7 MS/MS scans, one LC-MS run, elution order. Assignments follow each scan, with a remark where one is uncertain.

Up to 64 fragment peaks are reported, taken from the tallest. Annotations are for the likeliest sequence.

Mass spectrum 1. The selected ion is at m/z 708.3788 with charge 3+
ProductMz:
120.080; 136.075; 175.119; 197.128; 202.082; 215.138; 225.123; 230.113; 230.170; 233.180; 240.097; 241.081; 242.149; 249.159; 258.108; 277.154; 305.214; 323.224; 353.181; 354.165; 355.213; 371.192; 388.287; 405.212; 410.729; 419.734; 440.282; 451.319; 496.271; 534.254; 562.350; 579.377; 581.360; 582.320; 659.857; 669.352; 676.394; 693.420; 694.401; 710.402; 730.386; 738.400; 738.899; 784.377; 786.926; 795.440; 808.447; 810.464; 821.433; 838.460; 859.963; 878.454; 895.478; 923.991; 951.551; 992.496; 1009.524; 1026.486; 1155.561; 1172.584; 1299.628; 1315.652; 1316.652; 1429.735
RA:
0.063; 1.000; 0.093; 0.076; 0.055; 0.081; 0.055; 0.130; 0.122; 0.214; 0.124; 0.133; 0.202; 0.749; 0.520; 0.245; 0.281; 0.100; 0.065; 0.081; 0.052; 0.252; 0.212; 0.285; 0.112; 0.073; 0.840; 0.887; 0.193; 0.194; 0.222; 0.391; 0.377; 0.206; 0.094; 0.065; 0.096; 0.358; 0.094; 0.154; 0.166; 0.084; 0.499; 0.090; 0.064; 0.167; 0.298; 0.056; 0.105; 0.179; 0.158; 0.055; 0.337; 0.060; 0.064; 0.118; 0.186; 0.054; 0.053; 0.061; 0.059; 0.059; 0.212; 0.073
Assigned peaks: 451.319 is y1, 579.377 is y2, 693.420 is y3, 808.447 is y4, 895.478 is y5, 1009.524 is y6, 1172.584 is y7, 581.360 is b2, 838.460 is b4, 951.551 is b5, 562.350 is y2-NH3, 676.394 is y3-NH3, 878.454 is y5-NH3, 992.496 is y6-NH3, 1155.561 is y7-NH3, 821.433 is b4-NH3, 440.282 is a1, 810.464 is a4, 202.082 is internal NS, 230.113 is internal QE-CO, 240.097 is internal QE-H2O, 242.149 is internal LQ, 249.159 is internal IY-CO, 258.108 is internal QE, 277.154 is internal IY, 353.181 is internal LQE-H2O, 371.192 is internal LQE, 534.254 is internal QEIY, 136.075 is immonium Y, 305.214 is whole tag
Suggested sequence: (+304.21)-YLQEIYNSN(+0.98)NQK(+304.21) - 0.70; alternatively (+304.21)-YLQEIYNSNN(+0.98)QK(+304.21) - 0.30
The doubt is over which residue is modified.

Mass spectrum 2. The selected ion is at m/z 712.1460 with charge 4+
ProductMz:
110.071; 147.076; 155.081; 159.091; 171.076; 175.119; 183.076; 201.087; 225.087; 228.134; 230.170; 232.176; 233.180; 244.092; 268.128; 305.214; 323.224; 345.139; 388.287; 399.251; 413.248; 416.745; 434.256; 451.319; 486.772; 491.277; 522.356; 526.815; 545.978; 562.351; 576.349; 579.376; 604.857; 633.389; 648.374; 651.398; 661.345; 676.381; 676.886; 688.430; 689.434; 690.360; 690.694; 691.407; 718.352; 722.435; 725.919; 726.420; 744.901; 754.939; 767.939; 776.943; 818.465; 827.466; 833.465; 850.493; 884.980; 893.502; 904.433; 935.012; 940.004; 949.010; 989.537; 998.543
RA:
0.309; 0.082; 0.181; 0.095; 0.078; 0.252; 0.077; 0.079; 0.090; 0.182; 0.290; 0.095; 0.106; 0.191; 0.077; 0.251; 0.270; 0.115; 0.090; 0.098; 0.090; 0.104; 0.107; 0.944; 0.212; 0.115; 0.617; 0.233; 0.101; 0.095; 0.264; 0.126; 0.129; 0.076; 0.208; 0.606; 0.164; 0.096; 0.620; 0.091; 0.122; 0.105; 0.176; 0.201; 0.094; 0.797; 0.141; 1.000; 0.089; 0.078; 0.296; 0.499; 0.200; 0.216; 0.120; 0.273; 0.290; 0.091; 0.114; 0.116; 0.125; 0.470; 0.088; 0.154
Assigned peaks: 451.319 is y1, 522.356 is y2, 651.398 is y3, 722.435 is y4, 850.493 is y5, 434.256 is b1, 491.277 is b2, 526.815 is b4(2+), 576.349 is b5(2+), 604.857 is b6(2+), 648.374 is b7(2+), 676.886 is b8(2+), 726.420 is b9(2+), 776.943 is b10(2+), 827.466 is b11(2+), 884.980 is b12(2+), 949.010 is b13(2+), 998.543 is b14(2+), 633.389 is y3-H2O, 833.465 is y5-NH3, 416.745 is y5-H2O(2+), 767.939 is b10-H2O(2+), 818.465 is b11-H2O(2+), 940.004 is b13-H2O(2+), 989.537 is b14-H2O(2+), 183.076 is internal AE-H2O, 201.087 is internal AE, 228.134 is internal QV, 244.092 is internal DQ, 345.139 is internal TDQ, 562.351 is internal K(+304.21)Q(+0.98), 305.214 is whole tag
Suggested sequence: (+304.21)-EGK(+304.21)Q(+0.98)VGSGVTTDQVQAEAK(+304.21) - 0.99

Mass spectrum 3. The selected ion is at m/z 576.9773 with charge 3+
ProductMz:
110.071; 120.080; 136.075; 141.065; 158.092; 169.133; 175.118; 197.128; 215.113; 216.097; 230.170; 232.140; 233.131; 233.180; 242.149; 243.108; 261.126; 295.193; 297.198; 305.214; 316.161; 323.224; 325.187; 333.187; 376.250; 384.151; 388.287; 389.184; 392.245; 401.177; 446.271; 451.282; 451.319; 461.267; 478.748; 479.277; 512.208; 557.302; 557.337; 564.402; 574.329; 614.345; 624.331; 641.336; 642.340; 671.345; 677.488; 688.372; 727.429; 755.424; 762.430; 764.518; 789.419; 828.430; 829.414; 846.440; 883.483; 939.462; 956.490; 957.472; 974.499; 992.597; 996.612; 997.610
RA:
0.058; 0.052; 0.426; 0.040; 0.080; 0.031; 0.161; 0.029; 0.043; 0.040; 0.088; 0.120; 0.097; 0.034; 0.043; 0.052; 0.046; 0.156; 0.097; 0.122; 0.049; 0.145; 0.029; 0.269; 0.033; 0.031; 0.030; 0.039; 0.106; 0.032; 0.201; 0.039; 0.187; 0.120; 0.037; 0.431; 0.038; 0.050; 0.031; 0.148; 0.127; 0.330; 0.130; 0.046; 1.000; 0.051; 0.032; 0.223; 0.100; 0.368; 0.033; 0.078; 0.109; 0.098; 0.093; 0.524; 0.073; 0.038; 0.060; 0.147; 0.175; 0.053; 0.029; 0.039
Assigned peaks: 175.118 is y1, 232.140 is y2, 333.187 is y3, 446.271 is y4, 574.329 is y5, 688.372 is y6, 789.419 is y7, 846.440 is y8, 974.499 is y9, 392.245 is b1, 479.277 is b2, 642.340 is b3, 755.424 is b4, 883.483 is b5, 158.092 is y1-NH3, 215.113 is y2-NH3, 316.161 is y3-NH3, 557.302 is y5-NH3, 671.345 is y6-NH3, 828.430 is y8-H2O, 829.414 is y8-NH3, 956.490 is y9-H2O, 957.472 is y9-NH3, 478.748 is y9-H2O(2+), 461.267 is b2-H2O, 624.331 is b3-H2O, 451.282 is a2, 614.345 is a3, 727.429 is a4, 216.097 is internal TN, 242.149 is internal LQ, 243.108 is internal NQ, 401.177 is internal QGTN, 136.075 is immonium Y, 305.214 is whole tag
Suggested sequence: (+304.21)-SSYLQGTNQITGR - 0.99

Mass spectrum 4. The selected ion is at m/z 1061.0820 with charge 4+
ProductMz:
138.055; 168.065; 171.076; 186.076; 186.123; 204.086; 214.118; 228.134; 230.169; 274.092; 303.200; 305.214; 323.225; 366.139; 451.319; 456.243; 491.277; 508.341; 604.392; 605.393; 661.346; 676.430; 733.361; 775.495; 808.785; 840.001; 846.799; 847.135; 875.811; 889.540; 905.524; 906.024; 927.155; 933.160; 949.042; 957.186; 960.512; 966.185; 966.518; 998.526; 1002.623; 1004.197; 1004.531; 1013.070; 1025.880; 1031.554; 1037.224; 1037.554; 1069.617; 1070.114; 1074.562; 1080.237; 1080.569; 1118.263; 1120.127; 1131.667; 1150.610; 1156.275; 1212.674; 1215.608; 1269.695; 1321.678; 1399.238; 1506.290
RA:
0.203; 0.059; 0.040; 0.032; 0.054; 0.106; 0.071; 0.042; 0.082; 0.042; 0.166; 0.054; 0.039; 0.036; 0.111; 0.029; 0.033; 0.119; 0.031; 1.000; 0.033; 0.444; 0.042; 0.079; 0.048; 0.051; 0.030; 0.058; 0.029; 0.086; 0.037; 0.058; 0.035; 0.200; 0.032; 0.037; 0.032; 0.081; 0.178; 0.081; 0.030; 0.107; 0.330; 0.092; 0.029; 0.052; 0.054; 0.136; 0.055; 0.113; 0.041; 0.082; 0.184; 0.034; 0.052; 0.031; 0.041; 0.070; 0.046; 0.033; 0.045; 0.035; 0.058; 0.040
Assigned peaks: 451.319 is y1, 508.341 is y2, 605.393 is y3, 303.200 is y3(2+), 676.430 is y4, 775.495 is y5, 889.540 is y6, 1002.623 is y7, 1131.667 is y8, 840.001 is b6(2+), 905.524 is b7(2+), 949.042 is b8(2+), 1013.070 is b9(2+), 1069.617 is b10(2+), 1120.127 is b11(2+), 1212.674 is b13(2+), 808.785 is b13(3+), 1269.695 is b14(2+), 846.799 is b14(3+), 875.811 is b15(3+), 1399.238 is b17(2+), 933.160 is b17(3+), 966.185 is b18(3+), 1004.197 is b19(3+), 1037.224 is b20(3+), 1080.237 is b21(3+), 186.123 is internal VN-CO, 214.118 is internal VN, 228.134 is internal IN, 456.243 is internal NVEI, 305.214 is whole tag, 847.135 is b14(3+)+i, 906.024 is b7(2+)+i, 966.518 is b18(3+)+i, 1004.531 is b19(3+)+i, 1037.554 is b20(3+)+i, 1070.114 is b10(2+)+i, 1080.569 is b21(3+)+i
Suggested sequence: (+304.21)-K(+304.21)NHK(+304.21)EEMSQLTGQNSGDVNVEINVAPGK(+304.21) isolated at M+1 - 0.85

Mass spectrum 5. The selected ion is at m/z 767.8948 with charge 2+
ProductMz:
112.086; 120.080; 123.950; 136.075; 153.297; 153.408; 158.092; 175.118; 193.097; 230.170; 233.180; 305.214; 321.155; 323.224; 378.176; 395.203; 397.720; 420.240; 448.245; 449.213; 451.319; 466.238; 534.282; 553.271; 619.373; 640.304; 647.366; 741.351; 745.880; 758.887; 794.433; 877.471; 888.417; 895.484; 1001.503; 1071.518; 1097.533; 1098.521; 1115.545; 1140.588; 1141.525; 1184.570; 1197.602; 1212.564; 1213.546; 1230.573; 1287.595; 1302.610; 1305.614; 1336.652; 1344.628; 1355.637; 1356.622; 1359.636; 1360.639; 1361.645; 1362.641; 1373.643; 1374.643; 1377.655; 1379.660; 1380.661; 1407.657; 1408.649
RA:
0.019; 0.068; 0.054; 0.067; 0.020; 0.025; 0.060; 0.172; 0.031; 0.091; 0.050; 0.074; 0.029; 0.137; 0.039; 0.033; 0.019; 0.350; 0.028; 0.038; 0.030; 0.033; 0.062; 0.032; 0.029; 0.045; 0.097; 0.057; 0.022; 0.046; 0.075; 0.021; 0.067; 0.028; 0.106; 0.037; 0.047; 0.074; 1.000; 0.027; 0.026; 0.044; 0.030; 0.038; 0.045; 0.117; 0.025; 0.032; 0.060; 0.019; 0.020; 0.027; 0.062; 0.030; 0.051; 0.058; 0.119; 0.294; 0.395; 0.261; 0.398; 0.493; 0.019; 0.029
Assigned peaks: 175.118 is y1, 395.203 is y3, 466.238 is y4, 553.271 is y5, 640.304 is y6, 741.351 is y7, 888.417 is y8, 1001.503 is y9, 1115.545 is y10, 420.240 is b1, 534.282 is b2, 647.366 is b3, 794.433 is b4, 895.484 is b5, 1140.588 is b8, 1197.602 is b9, 158.092 is y1-NH3, 321.155 is y2-NH3, 378.176 is y3-NH3, 449.213 is y4-NH3, 1097.533 is y10-H2O, 1098.521 is y10-NH3, 877.471 is b5-H2O, 619.373 is a3, 758.887 is precursor-H2O(2+), 112.086 is immonium R-NH3, 120.080 is immonium F, 136.075 is immonium Y, 305.214 is whole tag
Suggested sequence: (+304.21)-N(+0.98)NLFTSSAGYR - 0.99

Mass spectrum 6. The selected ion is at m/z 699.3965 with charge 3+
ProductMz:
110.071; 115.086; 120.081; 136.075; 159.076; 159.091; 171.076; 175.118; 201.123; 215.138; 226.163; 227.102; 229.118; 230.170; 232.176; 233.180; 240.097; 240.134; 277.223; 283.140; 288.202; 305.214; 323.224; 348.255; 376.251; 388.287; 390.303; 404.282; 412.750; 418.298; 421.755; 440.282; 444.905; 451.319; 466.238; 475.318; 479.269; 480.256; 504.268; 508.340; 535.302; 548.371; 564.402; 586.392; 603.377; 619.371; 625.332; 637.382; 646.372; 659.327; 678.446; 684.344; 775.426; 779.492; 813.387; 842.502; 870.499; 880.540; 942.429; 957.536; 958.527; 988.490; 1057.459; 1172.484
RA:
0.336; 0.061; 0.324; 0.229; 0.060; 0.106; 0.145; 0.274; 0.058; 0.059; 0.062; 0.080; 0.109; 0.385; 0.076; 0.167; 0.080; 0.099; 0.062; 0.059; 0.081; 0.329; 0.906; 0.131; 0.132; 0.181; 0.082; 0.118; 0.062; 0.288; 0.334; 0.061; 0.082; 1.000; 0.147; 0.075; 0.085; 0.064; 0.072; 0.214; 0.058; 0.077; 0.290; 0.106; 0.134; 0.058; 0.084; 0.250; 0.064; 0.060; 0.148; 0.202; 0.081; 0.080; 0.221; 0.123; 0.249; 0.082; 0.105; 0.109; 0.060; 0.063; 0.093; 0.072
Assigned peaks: 451.319 is y1, 226.163 is y1(2+), 564.402 is y2, 678.446 is y3, 779.492 is y4, 880.540 is y5, 418.298 is b1, 475.318 is b2, 603.377 is b3, 870.499 is b6, 957.536 is b7, 390.303 is a1, 842.502 is a6, 305.214 is whole tag
Suggested sequence: (+304.21)-IGQD(-18.01)GISTSATTNLK(+304.21) - 0.35; alternatively (+304.21)-IGQDGIS(-18.01)TSATTNLK(+304.21) - 0.25
The doubt is over which residue is modified.

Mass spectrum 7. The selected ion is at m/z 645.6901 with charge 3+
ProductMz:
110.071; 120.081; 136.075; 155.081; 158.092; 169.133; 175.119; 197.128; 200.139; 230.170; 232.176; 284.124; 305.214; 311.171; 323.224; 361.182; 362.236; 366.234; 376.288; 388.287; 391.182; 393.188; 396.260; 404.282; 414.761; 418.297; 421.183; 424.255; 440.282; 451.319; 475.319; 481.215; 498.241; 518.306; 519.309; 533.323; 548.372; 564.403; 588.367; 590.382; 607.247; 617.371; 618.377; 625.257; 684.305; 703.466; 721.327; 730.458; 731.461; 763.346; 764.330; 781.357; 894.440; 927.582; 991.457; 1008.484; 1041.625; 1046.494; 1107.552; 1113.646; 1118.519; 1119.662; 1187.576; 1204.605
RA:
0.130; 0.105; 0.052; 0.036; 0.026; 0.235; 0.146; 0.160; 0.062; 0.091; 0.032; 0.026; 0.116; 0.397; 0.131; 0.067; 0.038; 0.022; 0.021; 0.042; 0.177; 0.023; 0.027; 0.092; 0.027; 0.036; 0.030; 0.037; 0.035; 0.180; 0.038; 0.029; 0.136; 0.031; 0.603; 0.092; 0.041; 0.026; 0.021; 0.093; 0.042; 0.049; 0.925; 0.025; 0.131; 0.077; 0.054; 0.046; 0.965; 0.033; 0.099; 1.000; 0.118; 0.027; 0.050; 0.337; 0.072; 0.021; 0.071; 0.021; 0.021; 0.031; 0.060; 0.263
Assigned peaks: 175.119 is y1, 361.182 is y3, 498.241 is y4, 684.305 is y6, 781.357 is y7, 391.182 is y7(2+), 894.440 is y8, 1008.484 is y9, 1107.552 is y10, 1204.605 is y11, 404.282 is b1, 519.309 is b2, 618.377 is b3, 731.461 is b4, 927.582 is b6, 1041.625 is b7, 158.092 is y1-NH3, 481.215 is y4-NH3, 763.346 is y7-H2O, 764.330 is y7-NH3, 991.457 is y9-NH3, 1187.576 is y11-NH3, 376.288 is a1, 590.382 is a3, 703.466 is a4, 155.081 is internal PG, 169.133 is internal PV-CO, 197.128 is internal PV, 284.124 is internal PGE, 311.171 is internal PVN, 421.183 is internal PGEH, 424.255 is internal IPVN, 607.247 is internal PGEHGQ(+0.98), 110.071 is immonium H, 305.214 is whole tag
Suggested sequence: (+304.21)-VDVIPVNLPGEHGQ(+0.98)R - 0.98

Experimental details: Taxonomy: Homo sapiens. Digestion enzyme: trypsin. The spectra come from Orbitrap Exploris 480, and fragmentation was by HCD.